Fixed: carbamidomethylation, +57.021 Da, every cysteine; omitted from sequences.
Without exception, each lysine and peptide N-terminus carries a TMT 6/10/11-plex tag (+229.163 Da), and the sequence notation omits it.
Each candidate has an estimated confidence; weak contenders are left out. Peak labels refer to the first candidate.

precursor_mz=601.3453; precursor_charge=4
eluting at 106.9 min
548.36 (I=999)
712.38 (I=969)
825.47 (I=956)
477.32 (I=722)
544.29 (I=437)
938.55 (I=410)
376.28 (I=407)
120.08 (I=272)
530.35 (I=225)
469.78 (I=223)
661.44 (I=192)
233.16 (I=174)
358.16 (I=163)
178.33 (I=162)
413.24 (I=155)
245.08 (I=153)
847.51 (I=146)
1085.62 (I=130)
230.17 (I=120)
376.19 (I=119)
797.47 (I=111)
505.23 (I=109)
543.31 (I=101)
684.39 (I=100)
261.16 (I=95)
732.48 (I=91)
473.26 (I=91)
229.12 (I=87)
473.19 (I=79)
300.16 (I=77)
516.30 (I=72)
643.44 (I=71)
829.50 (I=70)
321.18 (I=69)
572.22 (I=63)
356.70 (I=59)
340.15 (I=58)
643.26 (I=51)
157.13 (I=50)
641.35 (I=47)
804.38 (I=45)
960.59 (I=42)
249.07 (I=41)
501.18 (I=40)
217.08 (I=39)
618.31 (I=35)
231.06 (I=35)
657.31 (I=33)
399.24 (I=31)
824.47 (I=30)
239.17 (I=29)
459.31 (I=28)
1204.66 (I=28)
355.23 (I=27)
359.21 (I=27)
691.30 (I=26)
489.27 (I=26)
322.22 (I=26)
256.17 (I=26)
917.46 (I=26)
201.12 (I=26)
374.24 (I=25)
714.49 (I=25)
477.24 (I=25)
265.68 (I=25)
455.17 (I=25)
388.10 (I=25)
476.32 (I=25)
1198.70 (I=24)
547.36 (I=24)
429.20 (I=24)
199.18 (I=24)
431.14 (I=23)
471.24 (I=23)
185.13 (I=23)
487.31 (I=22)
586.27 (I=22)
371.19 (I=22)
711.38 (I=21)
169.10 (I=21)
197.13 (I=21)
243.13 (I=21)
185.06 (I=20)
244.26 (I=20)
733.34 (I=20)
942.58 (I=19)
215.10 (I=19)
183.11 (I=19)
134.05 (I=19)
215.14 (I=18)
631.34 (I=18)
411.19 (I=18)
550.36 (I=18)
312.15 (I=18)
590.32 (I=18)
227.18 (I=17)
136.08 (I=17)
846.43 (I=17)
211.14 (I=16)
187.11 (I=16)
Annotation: y1 376.28, y2 477.32, y2^2 239.17, y3 548.36, y4 661.44, y5 732.48, y6 847.51, y7 960.59, y9 1204.66, b1 359.21, b2 473.26, b3 544.29, b4 641.35, b5 712.38, b6 825.47, b7 938.55, b8 1085.62, b9 1198.70, y2-18 459.31, y3-18 530.35, y3-18^2 265.68, y4-18 643.44, y4-18^2 322.22, y6-18 829.50, y7-18 942.58, a3 516.30, a5 684.39, a6 797.47, internal-AI-28 157.13, internal-AP 169.10, internal-AI 185.13, internal-II-28 199.18, internal-ID-28 201.12, internal-EI-28 215.14, internal-DE-28 217.08, internal-II 227.18, internal-ID 229.12, internal-IF-28 233.16, internal-EI 243.13, internal-DE 245.08, internal-AIA 256.17, internal-IF 261.16, internal-IDA 300.16, internal-IDE-18 340.15, internal-IDE 358.16, internal-DAIA 371.19, internal-IIF 374.24, internal-FID 376.19, internal-IDAI 413.24, internal-EIDA 429.20, internal-IDEI 471.24, internal-DEID 473.19, internal-IFID 489.27, internal-FIDE 505.23, imm. F 120.08, intact tag 230.17
Interpretation: ENAPAIIFIDEIDAIATK (near certain)
Mods: only the fixed ones; Chemical formula: C104[13C]8H182N22[15N]2O33; Calculated monoisotopic mass: 2401.3510 Da; Mass error: +0.4 ppm; Matched intensity: 84%; Backbone bonds with an ion: 16 of 17; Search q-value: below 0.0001; Source protein: 26S proteasome regulatory subunit 6B (PSMC4, P43686); Protein positions: 256-273; Protein's organism: Homo sapiens; Measured neutral mass: 2401.352 Da

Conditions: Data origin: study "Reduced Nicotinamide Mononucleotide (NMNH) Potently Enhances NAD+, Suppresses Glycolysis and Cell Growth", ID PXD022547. The sample comes from Homo sapiens. Cleavage enzyme: trypsin. MS2 spectra: HCD, acquired on Orbitrap Fusion Lumos.